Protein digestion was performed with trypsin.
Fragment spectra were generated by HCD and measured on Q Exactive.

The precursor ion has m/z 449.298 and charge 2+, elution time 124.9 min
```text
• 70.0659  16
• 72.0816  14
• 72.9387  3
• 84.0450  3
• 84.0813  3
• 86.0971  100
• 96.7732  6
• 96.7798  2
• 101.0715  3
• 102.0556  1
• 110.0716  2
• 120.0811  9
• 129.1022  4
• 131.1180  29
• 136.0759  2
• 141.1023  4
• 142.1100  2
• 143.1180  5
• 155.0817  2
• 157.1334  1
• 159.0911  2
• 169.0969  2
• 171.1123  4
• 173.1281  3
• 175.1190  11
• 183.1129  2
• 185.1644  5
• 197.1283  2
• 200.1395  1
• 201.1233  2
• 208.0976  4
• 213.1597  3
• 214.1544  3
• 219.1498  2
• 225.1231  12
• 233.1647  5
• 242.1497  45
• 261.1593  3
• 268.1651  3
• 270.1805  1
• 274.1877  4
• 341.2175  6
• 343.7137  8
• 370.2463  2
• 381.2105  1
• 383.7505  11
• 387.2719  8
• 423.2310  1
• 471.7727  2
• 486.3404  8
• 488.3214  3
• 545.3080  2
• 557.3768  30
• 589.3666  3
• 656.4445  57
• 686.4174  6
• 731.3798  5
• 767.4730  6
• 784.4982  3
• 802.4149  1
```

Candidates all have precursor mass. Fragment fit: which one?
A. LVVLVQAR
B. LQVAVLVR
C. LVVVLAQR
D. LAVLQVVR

Option B.

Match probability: 99%
Assigned peaks: 175.1190 = y1 | 274.1877 = y2 | 387.2719 = y3 | 486.3404 = y4 | 557.3768 = y5 | 656.4445 = y6 | 784.4982 = y7 | 242.1497 = b2 | 341.2175 = b3 | 370.2463 = y3-NH3 | 767.4730 = y7-NH3 | 225.1231 = b2-NH3 | 214.1544 = a2 | 143.1180 = int VA-CO | 171.1123 = int VA | 185.1644 = int VL-CO | 213.1597 = int VL | 270.1805 = int VAV | 72.0816 = immonium V | 84.0450 = immonium Q-NH3 | 86.0971 = immonium L/I | 101.0715 = immonium Q